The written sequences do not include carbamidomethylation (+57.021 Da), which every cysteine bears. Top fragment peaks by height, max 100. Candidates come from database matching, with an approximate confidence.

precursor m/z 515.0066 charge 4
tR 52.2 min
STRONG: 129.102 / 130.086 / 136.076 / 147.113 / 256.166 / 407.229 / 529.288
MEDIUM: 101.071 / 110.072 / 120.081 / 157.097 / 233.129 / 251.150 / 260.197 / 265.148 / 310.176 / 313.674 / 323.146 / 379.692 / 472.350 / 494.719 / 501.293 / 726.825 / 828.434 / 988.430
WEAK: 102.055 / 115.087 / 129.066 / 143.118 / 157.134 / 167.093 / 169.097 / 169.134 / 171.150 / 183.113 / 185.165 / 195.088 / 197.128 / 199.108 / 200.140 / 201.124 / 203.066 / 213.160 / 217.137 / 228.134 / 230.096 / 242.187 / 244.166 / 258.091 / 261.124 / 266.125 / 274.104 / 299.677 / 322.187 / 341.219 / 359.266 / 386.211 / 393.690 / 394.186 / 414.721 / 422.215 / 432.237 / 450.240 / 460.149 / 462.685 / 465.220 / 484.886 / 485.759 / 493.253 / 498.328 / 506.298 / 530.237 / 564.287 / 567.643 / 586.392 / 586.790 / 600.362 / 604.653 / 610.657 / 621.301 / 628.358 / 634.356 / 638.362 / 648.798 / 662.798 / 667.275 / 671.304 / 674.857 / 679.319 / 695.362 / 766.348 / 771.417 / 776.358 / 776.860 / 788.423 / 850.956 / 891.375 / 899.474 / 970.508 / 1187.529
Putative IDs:
- VPFRGAPCSDAAGHQVPYK 0.99
Modified residues: only the fixed ones
Elemental formula: C91H137N27O26S
Precursor error: +1.2 ppm
Matched intensity: 49%
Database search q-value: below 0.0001
Protein: Di-N-acetylchitobiase (Ctbs, Q8R242)
Organism: Mus musculus
Observed mass: 2055.997 Da
Assignments:
ion	m/z
y1-H2O+	129.102
y1+	147.113
y3+	407.229
y1-NH3+	130.086
Y immonium	136.076
int(PFRGA)	529.288
H immonium	110.072
y2+	310.176
Q immonium	101.071
F immonium	120.081
y7+	828.434
int(GHQ)	323.146
a2+	169.134
y8+	899.474
b15++ isotope	776.860
int(GHQV)	422.215
y9++	485.759
b15++	776.358
y4+	506.298
b6+	628.358
int(AGH)	266.125
int(AGHQ)	394.186
a6+	600.362
y7++	414.721
int(FRGA)	432.237
y5+	634.356
y6++	386.211
int(PCSD)	460.149
y8++	450.240
b2+	197.128
y11++	586.790
y6+	771.417
y9+	970.508
int(SDA)	274.104

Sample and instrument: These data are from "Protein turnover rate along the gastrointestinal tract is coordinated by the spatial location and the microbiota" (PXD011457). The material is from Mus musculus. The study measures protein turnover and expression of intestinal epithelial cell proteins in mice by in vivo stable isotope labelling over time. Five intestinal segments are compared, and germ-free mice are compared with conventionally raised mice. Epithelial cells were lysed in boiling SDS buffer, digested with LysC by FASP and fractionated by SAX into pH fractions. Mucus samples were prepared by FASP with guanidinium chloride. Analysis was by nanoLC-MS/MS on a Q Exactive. Recorded for this sample: fraction: SAX fraction pH 11. Fragmented by HCD.